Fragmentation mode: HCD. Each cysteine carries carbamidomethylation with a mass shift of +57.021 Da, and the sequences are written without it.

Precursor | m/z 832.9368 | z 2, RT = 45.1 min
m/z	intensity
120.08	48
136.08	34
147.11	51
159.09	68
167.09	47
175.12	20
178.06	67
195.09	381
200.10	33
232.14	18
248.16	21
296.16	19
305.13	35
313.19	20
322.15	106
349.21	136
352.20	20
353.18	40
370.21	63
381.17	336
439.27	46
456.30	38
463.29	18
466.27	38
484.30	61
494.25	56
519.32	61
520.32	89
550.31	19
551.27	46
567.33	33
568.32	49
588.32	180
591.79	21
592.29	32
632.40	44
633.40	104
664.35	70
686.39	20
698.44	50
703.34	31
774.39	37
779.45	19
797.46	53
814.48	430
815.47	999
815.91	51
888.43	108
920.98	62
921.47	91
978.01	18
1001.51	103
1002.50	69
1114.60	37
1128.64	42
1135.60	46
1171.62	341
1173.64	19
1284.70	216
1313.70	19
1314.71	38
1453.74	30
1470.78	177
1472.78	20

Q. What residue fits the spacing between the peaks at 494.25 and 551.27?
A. Here the gap is 57.02, a match for glycine (G) with its residue mass of 57.02.

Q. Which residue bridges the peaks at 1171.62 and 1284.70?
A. Difference 113.08, in line with leucine or isoleucine (L/I) (residue mass 113.08).

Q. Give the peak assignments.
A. 175.12 is y_1+ +R; 232.14 is y_2+ +G; 588.32 is y_5+ +GWI; 703.34 is y_6+ +D; 774.39 is y_7+ +A; 888.43 is y_8+ +N; 1001.51 is y_9+ +L; 1114.60 is y_10+ +L; 1171.62 is y_11+ +G; 1284.70 is y_12+ +L; 1470.78 is y_13+ +W; 195.09 is b_2+ +GH; 381.17 is b_3+ +W; 494.25 is b_4+ +L; 551.27 is b_5+ +G; 664.35 is b_6+ +L; 167.09 is a_2+; 159.09 is Imm-W

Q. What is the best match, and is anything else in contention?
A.
1. GHWLGLLNADGWIGR, probability 99%